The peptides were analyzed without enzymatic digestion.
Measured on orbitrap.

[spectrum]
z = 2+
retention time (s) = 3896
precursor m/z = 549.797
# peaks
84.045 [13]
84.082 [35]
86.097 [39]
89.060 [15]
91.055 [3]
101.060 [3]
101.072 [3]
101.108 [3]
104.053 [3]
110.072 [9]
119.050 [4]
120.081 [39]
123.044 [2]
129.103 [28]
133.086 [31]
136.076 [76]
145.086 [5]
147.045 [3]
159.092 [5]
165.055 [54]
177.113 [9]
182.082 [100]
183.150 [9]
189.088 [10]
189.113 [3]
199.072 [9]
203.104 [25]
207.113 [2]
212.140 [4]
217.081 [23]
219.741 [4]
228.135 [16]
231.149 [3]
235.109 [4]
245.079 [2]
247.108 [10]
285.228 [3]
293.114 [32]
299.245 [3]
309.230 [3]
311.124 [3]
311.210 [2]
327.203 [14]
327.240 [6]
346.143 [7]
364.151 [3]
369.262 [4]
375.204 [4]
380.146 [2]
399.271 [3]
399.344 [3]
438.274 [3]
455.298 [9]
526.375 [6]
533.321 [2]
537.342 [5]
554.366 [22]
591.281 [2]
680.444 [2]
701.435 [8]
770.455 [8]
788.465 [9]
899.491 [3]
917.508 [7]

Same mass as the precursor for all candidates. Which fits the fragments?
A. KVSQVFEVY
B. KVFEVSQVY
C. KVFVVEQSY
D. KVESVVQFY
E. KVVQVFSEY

E: KVVQVFSEY.

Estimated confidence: 0.99
Peak annotations:
- 84.045: E-18 immonium
- 84.082: K-17 immonium
- 101.072: Q immonium
- 101.108: a1
- 120.081: F immonium
- 136.076: Y immonium
- 182.082: y1
- 189.088: int. SE-28
- 199.072: int. SE-18
- 207.113: int. FS-28
- 217.081: int. SE
- 228.135: int. VQ
- 235.109: int. FS
- 293.114: y2-18
- 299.245: a3
- 309.230: b3-18
- 311.124: y2
- 327.203: int. VVQ
- 327.240: b3
- 346.143: int. FSE-18
- 364.151: int. FSE
- 375.204: int. QVF
- 380.146: y3-18
- 438.274: b4-17
- 455.298: b4
- 526.375: a5
- 537.342: b5-17
- 554.366: b5
- 701.435: b6
- 770.455: b7-18
- 788.465: b7
- 899.491: b8-18
- 917.508: b8